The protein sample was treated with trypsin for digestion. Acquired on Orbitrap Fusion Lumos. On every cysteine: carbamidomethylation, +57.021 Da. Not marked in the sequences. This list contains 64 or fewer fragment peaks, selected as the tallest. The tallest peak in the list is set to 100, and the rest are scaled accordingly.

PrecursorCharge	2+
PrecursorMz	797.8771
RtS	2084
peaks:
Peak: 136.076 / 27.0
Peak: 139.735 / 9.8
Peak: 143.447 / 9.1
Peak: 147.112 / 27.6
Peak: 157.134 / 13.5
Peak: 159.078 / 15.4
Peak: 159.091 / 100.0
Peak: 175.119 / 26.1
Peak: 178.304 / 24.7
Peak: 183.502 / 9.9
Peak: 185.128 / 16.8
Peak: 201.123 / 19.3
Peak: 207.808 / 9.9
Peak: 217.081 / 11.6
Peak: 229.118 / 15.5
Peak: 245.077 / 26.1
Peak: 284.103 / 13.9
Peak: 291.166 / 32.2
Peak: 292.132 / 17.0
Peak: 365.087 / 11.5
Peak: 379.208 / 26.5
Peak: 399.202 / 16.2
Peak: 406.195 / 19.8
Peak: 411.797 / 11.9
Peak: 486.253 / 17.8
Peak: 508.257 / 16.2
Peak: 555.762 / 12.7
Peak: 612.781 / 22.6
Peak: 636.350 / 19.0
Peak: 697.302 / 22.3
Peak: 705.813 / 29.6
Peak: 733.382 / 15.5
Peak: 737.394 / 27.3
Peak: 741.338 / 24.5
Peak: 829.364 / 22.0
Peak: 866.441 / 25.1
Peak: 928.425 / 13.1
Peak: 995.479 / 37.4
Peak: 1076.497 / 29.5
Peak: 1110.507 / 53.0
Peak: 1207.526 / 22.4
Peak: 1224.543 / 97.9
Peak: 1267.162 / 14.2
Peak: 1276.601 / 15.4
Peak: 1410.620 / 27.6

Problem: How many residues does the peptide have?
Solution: Length: 13 residues.

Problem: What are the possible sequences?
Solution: IAWNDEETKEGFR [0.99]

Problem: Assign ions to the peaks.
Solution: a2 157.134, immonium W 159.091, y1 175.119, b2 185.128, int(DE-CO) 217.081, int(DE) 245.077, y3 379.208, y4 508.257, y9++ 555.762, y10++ 612.781, y5 636.350, y11-NH3++ 697.302, y11++ 705.813, y6 737.394, y12++ 741.338, y7 866.441, y8 995.479, y9 1110.507, y10-NH3 1207.526, y10 1224.543, y11 1410.620